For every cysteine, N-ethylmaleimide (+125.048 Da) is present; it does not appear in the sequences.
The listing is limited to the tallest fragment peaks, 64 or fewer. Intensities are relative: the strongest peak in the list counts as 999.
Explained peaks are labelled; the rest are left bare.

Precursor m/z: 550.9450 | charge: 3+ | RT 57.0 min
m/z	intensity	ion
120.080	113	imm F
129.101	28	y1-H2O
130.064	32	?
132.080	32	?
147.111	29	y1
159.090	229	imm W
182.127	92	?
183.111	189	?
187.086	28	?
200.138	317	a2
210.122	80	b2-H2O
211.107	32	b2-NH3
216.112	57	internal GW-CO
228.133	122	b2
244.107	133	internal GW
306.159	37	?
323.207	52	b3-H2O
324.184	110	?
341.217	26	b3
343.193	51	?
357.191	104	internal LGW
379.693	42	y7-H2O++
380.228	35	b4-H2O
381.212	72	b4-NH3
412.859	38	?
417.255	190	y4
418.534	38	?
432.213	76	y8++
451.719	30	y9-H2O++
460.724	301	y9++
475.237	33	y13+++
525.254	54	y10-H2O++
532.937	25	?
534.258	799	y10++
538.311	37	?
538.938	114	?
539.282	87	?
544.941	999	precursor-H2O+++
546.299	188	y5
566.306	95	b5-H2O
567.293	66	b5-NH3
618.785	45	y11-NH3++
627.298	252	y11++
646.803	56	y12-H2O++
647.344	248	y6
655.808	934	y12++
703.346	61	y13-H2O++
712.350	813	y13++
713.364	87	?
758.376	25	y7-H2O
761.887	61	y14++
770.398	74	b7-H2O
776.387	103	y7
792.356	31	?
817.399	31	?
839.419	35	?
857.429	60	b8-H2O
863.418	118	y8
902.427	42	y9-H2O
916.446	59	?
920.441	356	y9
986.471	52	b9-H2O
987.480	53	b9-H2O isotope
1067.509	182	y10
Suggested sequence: QVLGWFGSETEGGRK, probability 0.99
Molecular formula: C73H111N21O23 | Theoretical neutral mass: 1649.8162 Da | Share of listed intensity explained: 87% | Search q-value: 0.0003 | Measured neutral mass: 1649.813 Da

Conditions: Species in the dataset: Yarrowia lipolytica and Rhodotorula toruloides. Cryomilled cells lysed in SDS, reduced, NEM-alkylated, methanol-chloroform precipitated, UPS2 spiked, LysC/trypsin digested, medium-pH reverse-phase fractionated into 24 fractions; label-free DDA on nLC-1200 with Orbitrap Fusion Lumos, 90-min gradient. The sample: strain: IFO0880; material: cells; method: label-free data-dependent acquisition, Orbitrap Fusion Lumos. The digestion used trypsin. These are HCD spectra.